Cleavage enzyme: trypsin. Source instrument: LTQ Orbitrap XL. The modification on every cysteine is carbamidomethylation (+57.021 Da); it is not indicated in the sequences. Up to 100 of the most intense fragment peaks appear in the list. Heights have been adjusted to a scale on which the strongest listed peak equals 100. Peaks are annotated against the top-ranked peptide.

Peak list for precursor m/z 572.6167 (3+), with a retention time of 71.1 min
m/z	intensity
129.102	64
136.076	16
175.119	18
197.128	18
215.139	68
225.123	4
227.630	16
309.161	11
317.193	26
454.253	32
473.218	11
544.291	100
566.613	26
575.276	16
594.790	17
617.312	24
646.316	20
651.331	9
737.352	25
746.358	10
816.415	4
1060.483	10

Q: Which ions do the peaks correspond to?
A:
- a2, 215.139
- y4, 454.253
- precursor-18(3+), 566.613
- y3, 317.193
- y13(2+), 737.352
- y5, 617.312
- y1, 175.119
- y10(2+), 594.790
- immonium Y, 136.076
- y4(2+), 227.630
- y5(2+), 309.161
- y9, 1060.483
- y6, 746.358
- y11(2+), 651.331
- b2-18, 225.123

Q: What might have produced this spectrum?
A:
- ELGDLKENAEYHAAR	almost certain, 99%